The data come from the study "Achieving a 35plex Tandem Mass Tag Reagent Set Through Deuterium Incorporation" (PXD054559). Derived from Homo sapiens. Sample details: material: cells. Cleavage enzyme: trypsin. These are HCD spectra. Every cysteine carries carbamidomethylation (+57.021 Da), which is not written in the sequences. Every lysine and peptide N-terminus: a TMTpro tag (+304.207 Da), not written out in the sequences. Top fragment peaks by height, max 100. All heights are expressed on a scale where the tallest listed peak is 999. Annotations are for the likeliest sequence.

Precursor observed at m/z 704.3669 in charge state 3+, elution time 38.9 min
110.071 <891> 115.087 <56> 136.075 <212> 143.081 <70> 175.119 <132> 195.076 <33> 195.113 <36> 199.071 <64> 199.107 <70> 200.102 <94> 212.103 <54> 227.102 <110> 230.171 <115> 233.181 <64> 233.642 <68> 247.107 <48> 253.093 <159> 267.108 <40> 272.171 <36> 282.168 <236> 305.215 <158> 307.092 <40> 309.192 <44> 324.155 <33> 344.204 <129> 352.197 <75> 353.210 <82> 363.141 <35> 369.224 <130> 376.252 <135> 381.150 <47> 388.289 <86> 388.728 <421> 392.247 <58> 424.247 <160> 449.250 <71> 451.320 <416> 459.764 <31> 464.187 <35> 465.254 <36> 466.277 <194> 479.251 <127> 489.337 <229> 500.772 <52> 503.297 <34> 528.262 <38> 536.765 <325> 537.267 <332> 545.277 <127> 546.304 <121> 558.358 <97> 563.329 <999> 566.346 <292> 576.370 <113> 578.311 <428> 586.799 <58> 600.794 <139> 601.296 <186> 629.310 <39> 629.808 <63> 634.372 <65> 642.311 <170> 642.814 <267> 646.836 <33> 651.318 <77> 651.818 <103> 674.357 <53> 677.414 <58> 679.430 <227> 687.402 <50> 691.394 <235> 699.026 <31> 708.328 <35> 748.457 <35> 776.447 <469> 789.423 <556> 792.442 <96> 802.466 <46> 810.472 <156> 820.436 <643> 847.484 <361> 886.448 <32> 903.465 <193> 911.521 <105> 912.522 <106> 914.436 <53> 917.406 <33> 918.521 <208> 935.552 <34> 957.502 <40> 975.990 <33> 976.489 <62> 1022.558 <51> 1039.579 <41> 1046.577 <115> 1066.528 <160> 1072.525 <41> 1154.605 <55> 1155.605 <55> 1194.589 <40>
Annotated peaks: 451.320 = y1 +K; 566.346 = y2 +D; 679.430 = y3 +L; 810.472 = y4 +M; 911.521 = y5 +T; 1039.579 = y6 +Q; 1154.605 = y7 +D; 392.247 = b1 +S; 578.311 = b3 +AD; 691.394 = b4 +L; 820.436 = b5 +E; 957.502 = b6 +H; 479.251 = b6(2+); 1072.525 = b7 +D; 536.765 = b7(2+); 600.794 = b8(2+) +Q; 651.318 = b9(2+) +T; 1022.558 = y6-NH3; 642.311 = b9-H2O(2+); 708.328 = b10-NH3(2+); 792.442 = a5; 381.150 = internal-HDQ; 110.071 = imm H; 305.215 = tag ion; 537.267 = b7(2+) M+1; 601.296 = b8(2+) M+1; 642.814 = b9-H2O(2+) M+1; 651.818 = b9(2+) M+1; 912.522 = y5 M+1; 1155.605 = y7 M+1
Best match: SADLEHDQTMLDK (99%)
Formula: C77[13C]14H149N19[15N]4O31S
Theoretical neutral mass: 2110.0862 Da
Matched intensity: 42%
Bonds covered: 11 of 12
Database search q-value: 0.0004
Protein match: CLIP-associating protein 1 (CLASP1, Q7Z460)
Location: 37-49
Neutral mass: 2110.079 Da
Order not shown by the fragments: A2-D3